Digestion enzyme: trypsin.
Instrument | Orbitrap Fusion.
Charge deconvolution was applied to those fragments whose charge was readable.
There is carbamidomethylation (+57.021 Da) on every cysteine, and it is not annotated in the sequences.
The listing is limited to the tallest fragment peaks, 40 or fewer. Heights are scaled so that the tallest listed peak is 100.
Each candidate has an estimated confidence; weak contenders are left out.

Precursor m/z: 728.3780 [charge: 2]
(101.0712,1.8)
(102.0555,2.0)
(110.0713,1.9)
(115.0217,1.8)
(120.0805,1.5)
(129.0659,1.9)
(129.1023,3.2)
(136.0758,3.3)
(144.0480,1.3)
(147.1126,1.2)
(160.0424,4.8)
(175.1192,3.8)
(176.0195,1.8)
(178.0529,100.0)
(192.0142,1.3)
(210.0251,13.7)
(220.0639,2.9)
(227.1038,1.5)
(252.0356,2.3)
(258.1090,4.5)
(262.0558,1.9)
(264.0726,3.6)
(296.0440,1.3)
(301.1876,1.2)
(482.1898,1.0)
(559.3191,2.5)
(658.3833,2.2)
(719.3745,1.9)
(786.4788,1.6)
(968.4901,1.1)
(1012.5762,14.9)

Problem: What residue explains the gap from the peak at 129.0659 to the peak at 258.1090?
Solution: Between the peaks lies a gap of 129.0431, matching glutamate (E), for which the residue mass is 129.0426.

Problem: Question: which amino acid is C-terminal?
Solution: Arginine (R)

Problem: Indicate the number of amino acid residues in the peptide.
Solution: 14 residues.

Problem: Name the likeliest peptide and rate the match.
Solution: AGEADPEKVAEALR
ID confidence: 0.99

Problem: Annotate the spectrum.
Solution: {"101.07": "a2", "102.06": "immonium E", "129.07": "b2", "175.12": "y1", "258.11": "b3", "559.32": "y5", "658.38": "y6", "719.37": "parent-H2O++", "786.48": "y7", "1012.58": "y9"}

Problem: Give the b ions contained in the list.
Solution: b2 and b3.

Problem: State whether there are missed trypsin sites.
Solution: The sequence shows 1: after K8.

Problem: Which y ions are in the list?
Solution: y1, y5, y6, y7 and y9.